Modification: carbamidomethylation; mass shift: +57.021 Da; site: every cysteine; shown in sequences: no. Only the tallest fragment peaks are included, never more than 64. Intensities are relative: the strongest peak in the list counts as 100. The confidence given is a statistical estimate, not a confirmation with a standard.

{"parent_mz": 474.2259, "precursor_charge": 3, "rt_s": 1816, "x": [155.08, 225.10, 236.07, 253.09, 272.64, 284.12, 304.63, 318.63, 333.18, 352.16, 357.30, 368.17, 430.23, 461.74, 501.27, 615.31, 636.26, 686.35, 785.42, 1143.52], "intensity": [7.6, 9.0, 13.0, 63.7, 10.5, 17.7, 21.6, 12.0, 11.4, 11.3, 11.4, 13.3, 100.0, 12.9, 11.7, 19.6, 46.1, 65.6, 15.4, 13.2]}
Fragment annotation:
333.18: y3
430.23: y4
501.27: y5
615.31: y6
686.35: y7
785.42: y8
461.74: y9(2+)
253.09: b2
352.16: b3
636.26: b5
318.63: b5(2+)
368.17: b6(2+)
225.10: a2
155.08: PG internal
284.12: PGE internal
Proposed peptide: DHVM(ox)HVANAPGEK
Assignment confidence: very high, 99%
Modified residues: oxidation on M4 | Chemical formula: C59H93N19O20S | Error: -0.4 ppm | Matched intensity: 86% | Bonds covered: 9 of 12 | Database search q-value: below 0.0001 | Source protein: Branched-chain amino acid ABC transporter, periplasmic substrate-binding protein (SPO1939, Q5LS31) | Observed mass: 1419.656 Da

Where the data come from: Organisms in this study: Alteromonas macleodii and Ruegeria pomeroyi DSS-3. Sample conditions: strain: DSS-3; material: cells; medium: acetate. Protein digestion was performed with trypsin. Mass spectrometer used: Orbitrap Fusion.